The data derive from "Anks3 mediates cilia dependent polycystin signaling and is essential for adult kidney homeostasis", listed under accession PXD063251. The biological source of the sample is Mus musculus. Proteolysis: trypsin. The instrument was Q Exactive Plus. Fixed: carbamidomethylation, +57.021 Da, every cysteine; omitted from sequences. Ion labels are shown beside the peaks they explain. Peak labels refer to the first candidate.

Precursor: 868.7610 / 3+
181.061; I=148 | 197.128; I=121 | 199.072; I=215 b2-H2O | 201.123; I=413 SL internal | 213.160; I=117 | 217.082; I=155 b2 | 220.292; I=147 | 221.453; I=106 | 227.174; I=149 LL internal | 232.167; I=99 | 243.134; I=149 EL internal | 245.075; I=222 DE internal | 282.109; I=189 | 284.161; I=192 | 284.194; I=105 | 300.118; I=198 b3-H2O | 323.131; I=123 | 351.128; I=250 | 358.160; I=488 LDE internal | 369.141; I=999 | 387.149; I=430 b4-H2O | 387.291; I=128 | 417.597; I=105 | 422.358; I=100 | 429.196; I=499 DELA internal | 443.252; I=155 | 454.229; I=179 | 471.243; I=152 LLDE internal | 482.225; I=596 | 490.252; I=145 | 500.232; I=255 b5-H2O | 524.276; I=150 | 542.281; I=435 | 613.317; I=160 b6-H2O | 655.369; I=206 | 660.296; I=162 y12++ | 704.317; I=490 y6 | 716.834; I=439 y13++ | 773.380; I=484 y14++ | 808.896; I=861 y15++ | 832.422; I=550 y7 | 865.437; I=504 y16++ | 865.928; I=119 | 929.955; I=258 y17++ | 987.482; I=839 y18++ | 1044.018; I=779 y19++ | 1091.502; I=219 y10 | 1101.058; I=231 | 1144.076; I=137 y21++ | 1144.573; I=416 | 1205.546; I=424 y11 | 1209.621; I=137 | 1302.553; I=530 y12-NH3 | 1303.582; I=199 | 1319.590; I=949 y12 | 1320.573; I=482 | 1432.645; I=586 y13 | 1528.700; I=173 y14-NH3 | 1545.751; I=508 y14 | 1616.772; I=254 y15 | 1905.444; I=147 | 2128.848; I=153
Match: ESTSLLDELALINNGSDKGNEQEK
Estimated probability: 99%
Could also be: nothing close
Chemical formula: C107H178N30O45
Precursor error: +1.9 ppm
Cleavages seen: 14 of 23
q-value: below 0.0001
Species: Mus musculus
Residues whose order the peaks leave open: E1-S2, S4-L5, G15-D17, G19-K24